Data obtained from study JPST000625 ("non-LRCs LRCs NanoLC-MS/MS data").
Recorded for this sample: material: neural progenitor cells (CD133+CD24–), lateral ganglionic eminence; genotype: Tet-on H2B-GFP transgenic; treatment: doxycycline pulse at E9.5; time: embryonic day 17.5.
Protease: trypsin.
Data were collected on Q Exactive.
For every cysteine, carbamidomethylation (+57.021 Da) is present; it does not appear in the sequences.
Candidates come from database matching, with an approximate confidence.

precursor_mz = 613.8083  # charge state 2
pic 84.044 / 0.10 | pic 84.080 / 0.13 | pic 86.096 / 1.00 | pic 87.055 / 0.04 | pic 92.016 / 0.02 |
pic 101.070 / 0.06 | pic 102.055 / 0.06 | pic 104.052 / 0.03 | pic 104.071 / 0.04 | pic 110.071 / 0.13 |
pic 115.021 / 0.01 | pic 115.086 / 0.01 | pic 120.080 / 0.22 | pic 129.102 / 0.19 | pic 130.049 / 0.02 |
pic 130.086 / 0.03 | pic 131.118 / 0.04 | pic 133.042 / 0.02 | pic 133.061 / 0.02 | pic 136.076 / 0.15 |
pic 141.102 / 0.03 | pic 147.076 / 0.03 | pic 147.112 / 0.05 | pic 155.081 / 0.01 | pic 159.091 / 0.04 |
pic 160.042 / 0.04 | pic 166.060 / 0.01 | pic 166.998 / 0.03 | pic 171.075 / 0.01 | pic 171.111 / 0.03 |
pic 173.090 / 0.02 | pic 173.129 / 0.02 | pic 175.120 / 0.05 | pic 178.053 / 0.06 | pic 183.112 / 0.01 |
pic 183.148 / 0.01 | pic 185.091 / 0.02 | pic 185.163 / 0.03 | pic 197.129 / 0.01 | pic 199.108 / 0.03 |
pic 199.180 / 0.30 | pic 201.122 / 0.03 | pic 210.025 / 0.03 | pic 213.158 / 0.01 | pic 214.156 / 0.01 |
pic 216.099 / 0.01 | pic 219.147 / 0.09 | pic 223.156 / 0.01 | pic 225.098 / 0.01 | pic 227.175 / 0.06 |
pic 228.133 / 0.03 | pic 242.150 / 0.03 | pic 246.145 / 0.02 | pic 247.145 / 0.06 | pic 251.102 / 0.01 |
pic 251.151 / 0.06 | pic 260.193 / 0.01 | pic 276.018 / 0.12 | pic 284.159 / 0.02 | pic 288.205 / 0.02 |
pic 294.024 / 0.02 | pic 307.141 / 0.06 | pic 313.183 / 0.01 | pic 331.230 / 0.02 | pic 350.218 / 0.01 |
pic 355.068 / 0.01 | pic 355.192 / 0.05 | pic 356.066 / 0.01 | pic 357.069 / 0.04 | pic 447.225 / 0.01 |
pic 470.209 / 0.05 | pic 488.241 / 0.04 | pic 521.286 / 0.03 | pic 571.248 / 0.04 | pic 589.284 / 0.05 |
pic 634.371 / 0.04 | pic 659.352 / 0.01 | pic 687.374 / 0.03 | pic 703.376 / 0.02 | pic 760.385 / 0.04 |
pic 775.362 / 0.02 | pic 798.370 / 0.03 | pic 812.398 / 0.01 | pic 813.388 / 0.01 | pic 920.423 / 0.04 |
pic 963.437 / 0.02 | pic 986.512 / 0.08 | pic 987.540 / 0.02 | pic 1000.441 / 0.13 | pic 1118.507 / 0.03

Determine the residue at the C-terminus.
Lysine [K].

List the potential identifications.
IISDNLTYCK
Confidence: 99%
Other candidates: none

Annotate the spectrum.
y1 = 147.112; y2 = 307.141; y3 = 470.209; y4 = 571.248; y6 = 798.370; y8 = 1000.441; b2 = 227.175; y1-18 = 129.102; y1-17 = 130.086; a2 = 199.180; immonium K-17 = 84.080; immonium L/I = 86.096; immonium N = 87.055; immonium C(cam) = 133.042; immonium Y = 136.076

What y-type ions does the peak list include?
y1, y2, y3, y4, y6 and y8.

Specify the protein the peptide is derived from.
Nucleolar protein 58 (Nop58, Q6DFW4), residues 197 to 206.